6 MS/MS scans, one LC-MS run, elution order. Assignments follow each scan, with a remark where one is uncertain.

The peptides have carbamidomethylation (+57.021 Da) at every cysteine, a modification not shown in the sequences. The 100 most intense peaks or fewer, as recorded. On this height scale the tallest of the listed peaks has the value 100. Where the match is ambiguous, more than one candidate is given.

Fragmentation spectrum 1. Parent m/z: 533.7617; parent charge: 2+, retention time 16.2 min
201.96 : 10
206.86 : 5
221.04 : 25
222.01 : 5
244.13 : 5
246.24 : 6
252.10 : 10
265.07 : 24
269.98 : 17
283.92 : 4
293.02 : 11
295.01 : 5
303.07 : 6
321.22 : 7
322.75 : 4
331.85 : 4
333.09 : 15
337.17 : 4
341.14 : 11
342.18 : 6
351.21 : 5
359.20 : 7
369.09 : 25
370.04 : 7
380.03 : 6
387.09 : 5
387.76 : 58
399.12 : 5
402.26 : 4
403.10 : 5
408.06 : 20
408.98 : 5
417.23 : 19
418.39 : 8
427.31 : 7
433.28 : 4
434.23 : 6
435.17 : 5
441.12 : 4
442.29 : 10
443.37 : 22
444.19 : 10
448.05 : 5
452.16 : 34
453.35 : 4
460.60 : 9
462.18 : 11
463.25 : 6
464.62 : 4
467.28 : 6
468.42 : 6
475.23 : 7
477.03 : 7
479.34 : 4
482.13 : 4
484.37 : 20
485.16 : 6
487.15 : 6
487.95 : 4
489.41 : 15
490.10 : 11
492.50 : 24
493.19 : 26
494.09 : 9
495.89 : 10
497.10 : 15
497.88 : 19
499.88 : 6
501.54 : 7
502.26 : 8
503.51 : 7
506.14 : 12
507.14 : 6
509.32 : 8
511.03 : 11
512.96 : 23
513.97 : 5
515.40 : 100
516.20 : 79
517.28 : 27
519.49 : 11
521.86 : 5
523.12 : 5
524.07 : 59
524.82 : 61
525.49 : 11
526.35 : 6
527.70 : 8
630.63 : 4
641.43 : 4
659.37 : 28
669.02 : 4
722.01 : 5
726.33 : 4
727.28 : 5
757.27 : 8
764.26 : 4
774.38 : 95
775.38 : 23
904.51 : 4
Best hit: YEDEINKR (45%) or anything else (55%)
Peaks accounted for: 265.07 a2; 293.02 b2; 303.07 y2; 380.03 a3; 387.76 y6^2; 408.06 b3; 408.98 b3 isotope; 417.23 y3; 418.39 y3 isotope; 452.16 y7^2; 524.82 parent-H2O^2; 641.43 y5-H2O; 659.37 y5; 764.26 b6; 774.38 y6; 775.38 y6 isotope

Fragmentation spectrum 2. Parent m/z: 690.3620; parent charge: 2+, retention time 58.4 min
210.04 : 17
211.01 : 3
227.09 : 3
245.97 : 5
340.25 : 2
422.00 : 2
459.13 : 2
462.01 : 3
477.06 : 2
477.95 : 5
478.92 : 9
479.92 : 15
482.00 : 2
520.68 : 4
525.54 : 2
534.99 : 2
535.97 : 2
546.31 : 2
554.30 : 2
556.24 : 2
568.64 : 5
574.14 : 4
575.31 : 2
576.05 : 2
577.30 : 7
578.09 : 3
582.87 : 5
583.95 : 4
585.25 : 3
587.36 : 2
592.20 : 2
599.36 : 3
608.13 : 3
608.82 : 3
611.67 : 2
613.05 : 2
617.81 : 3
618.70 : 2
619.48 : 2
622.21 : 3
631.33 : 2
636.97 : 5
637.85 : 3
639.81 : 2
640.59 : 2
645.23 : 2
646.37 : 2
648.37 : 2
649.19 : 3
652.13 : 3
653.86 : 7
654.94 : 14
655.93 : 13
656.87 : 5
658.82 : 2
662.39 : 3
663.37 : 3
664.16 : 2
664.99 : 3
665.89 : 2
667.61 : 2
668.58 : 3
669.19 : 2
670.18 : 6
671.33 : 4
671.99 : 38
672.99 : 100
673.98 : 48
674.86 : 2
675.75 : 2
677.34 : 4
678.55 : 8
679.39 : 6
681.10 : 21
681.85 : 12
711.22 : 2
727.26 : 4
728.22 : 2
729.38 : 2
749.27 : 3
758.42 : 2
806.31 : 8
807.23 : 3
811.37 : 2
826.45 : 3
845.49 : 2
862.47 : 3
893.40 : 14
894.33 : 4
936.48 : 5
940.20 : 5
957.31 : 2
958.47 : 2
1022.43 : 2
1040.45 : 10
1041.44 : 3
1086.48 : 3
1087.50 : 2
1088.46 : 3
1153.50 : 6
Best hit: LLLFSGSDDGTVR (80%) or anything else (20%)
Peaks accounted for: 210.04 b2-NH3; 227.09 b2; 546.31 a5; 631.33 b6; 662.39 y6; 681.10 parent-H2O^2; 749.27 y7; 806.31 y8; 807.23 y8 isotope; 893.40 y9; 894.33 y9 isotope; 1022.43 y10-H2O; 1040.45 y10; 1041.44 y10 isotope; 1088.46 b11-H2O; 1153.50 y11

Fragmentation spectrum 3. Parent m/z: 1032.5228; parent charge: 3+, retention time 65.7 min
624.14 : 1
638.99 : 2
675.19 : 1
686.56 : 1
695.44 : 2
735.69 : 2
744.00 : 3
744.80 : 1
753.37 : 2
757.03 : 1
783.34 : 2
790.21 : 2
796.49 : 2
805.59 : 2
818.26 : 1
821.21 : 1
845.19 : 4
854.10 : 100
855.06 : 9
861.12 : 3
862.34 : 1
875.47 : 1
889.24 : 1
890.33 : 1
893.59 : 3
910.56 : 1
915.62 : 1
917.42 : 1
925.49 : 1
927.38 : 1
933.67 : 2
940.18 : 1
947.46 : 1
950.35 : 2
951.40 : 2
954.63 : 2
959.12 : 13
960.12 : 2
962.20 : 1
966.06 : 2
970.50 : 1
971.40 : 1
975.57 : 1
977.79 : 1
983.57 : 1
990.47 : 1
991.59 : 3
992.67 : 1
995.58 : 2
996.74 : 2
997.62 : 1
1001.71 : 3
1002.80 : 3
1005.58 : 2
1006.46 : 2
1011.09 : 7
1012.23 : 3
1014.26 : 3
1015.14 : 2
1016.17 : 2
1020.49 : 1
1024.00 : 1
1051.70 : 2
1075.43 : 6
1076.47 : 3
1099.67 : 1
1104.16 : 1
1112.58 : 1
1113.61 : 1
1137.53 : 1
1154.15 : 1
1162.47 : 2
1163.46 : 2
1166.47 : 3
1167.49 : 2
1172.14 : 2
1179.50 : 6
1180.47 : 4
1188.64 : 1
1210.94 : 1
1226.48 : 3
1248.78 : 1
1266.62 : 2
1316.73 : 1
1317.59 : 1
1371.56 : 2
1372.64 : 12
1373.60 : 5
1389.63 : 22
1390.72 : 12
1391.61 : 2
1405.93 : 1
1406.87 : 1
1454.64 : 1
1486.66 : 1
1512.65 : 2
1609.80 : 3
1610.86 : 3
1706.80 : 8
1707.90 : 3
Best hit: QRPLEEPEAEPLPPPVQLGEVDEEELR (99%)
Peaks accounted for: 695.44 b12^2; 744.00 b13^2; 854.10 y15^2; 954.63 b17^2; 959.12 y17^2; 1011.09 b18^2; 1075.43 y9; 1076.47 y9 isotope; 1162.47 b10-NH3; 1163.46 b10-NH3 isotope; 1172.14 y21^2; 1179.50 b10; 1180.47 b10 isotope; 1372.64 b12-NH3; 1373.60 b12-NH3 isotope; 1389.63 b12; 1390.72 b12 isotope; 1512.65 y13; 1609.80 y14; 1610.86 y14 isotope; 1706.80 y15; 1707.90 y15 isotope

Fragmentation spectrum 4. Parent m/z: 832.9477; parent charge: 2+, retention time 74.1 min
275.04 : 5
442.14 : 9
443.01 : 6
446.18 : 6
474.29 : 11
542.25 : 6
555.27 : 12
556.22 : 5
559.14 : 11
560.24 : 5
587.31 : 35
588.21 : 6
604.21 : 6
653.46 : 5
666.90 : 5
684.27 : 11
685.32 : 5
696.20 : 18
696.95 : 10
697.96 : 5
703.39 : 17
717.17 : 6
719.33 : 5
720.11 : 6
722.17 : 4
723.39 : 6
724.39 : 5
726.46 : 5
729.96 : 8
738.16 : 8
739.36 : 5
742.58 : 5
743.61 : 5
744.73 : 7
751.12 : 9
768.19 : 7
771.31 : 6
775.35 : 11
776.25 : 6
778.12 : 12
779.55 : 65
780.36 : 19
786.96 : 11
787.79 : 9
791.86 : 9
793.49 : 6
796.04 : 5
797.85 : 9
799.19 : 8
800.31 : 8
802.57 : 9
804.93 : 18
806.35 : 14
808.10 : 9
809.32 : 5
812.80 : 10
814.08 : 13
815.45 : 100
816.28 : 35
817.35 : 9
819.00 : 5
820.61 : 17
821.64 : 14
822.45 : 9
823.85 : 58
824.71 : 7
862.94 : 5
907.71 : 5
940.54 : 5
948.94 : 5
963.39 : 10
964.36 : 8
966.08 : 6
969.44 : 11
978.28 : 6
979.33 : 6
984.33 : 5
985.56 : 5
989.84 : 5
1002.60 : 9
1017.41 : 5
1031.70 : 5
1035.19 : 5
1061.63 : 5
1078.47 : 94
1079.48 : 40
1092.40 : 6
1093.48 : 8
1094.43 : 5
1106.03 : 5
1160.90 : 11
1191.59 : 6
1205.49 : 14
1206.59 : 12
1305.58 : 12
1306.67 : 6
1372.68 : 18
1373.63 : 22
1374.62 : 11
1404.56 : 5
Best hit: IFVGGLPTALTDGEFK (85%) or anything else (15%)
Peaks accounted for: 446.18 a5; 474.29 b5; 587.31 b6; 588.21 b6 isotope; 684.27 b7; 685.32 b7 isotope; 696.20 y6; 809.32 y7; 823.85 parent-H2O^2; 963.39 y9-H2O; 969.44 b10; 1078.47 y10; 1079.48 y10 isotope; 1191.59 y11; 1305.58 y13; 1306.67 y13 isotope

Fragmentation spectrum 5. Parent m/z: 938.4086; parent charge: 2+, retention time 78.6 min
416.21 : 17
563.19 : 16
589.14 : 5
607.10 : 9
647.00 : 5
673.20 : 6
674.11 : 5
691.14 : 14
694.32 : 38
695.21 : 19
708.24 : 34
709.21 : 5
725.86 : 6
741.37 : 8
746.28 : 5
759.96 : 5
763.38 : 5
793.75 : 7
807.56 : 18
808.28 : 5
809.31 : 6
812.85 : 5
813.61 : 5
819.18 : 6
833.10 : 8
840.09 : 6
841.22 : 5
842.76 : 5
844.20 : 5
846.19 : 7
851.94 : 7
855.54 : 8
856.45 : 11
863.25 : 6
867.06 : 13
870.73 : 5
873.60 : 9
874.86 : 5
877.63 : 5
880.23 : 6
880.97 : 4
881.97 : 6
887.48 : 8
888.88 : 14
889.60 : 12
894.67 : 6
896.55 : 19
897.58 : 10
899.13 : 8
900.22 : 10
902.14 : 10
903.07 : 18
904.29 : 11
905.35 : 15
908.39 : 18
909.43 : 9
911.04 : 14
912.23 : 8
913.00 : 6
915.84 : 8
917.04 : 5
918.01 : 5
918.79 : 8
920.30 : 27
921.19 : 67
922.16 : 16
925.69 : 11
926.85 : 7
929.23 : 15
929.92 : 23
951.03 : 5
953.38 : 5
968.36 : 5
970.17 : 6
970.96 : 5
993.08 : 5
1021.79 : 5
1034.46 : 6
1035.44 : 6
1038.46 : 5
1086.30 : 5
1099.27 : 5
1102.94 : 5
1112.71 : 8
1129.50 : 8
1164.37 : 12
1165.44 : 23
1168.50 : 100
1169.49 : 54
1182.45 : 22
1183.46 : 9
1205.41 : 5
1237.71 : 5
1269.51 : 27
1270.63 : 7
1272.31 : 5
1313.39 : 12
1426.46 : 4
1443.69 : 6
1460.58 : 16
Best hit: DFDNDTPYTIMFGPDK (99%)
Peaks accounted for: 416.21 y4; 563.19 y5; 589.14 b5-H2O; 607.10 b5; 691.14 b6-NH3; 694.32 y6; 695.21 y6 isotope; 708.24 b6; 709.21 b6 isotope; 807.56 y14^2 or y7; 908.39 y8; 909.43 y8 isotope; 929.23 parent-H2O^2; 968.36 b8; 1164.37 b10-H2O; 1165.44 b10-NH3; 1168.50 y10; 1169.49 y10 isotope; 1182.45 b10; 1183.46 b10 isotope; 1269.51 y11; 1270.63 y11 isotope; 1313.39 b11; 1460.58 b12

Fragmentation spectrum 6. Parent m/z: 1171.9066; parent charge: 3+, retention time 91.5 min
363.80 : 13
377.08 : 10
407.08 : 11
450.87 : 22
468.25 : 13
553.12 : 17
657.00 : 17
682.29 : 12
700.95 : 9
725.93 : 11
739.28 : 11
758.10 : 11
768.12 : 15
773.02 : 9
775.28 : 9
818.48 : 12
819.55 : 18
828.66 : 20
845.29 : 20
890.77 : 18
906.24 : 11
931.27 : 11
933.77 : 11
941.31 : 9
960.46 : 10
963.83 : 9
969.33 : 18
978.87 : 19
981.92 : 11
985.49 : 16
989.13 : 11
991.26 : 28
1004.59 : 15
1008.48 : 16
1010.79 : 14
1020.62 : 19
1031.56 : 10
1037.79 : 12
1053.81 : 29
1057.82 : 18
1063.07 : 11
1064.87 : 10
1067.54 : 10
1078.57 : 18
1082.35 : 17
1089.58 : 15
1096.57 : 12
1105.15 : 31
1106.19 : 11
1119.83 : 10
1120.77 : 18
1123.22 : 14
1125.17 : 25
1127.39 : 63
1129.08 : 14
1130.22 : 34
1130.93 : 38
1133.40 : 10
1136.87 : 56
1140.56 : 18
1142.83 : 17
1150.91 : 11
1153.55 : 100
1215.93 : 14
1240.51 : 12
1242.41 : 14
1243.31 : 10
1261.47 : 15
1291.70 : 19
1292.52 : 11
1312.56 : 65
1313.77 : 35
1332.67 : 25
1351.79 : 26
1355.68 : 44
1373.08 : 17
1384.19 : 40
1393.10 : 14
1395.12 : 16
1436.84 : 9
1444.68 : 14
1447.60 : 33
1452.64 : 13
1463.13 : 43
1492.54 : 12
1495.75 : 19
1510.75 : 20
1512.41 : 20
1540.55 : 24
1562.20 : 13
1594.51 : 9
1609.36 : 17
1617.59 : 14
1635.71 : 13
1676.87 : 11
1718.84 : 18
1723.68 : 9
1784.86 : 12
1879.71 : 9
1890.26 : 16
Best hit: DPDYEQGETLLWEASGSPLIPLSEFSHPSIAK (90%)
Peaks accounted for: 657.00 y12^2; 739.28 y7; 818.48 y15^2; 890.77 y17^2; 1063.07 y29^3; 1127.39 y21^2; 1240.51 y23^2; 1261.47 b11; 1312.56 y12; 1355.68 y25^2; 1384.19 y26^2; 1447.60 b12 or y27^2; 1512.41 y28^2; 1635.71 y15

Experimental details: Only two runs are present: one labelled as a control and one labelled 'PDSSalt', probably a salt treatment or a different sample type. Digestion enzyme: trypsin. Ions fragmented via CID. MS2 resolution: low (0.5 m/z tolerance).